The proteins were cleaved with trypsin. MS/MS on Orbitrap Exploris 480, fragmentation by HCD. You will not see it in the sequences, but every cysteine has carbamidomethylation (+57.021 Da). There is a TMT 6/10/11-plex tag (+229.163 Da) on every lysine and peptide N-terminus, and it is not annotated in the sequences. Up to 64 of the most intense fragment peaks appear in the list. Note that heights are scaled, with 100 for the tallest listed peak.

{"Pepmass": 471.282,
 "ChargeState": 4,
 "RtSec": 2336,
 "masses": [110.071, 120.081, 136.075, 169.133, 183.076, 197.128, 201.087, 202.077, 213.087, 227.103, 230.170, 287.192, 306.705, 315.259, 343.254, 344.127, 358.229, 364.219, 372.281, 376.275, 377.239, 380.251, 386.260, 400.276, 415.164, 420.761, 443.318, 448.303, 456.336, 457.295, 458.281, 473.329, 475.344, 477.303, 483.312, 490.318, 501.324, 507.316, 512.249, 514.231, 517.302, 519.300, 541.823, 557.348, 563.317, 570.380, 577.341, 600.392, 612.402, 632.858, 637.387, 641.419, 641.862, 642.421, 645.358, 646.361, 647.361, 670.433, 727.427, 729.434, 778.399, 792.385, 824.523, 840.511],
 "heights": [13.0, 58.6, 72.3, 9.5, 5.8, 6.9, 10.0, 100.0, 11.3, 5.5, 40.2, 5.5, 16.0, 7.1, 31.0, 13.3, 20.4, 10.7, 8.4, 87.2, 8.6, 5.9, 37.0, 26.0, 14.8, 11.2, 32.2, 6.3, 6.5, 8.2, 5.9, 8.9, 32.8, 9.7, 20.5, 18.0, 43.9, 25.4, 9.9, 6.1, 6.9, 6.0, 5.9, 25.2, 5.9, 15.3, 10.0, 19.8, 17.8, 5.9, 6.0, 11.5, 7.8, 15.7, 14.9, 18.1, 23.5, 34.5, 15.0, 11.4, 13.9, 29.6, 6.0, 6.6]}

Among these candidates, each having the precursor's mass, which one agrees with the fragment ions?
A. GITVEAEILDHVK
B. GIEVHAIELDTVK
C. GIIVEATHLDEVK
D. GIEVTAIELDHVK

Best fit: A

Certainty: 99%
Ion assignments: 110.071 [Imm-H], 230.170 [cleaved tag], 287.192 [b1], 306.705 [y3++], 364.219 [y4++], 372.281 [a2], 376.275 [y1], 400.276 [b2], 420.761 [y5++], 473.329 [a3], 475.344 [y2], 477.303 [y6++], 483.312 [b3-H2O], 501.324 [b3], 541.823 [y7++], 577.341 [y8++], 600.392 [b4], 612.402 [y3], 632.858 [y9-H2O++], 641.862 [y9++], 727.427 [y4], 729.434 [b5], 840.511 [y5]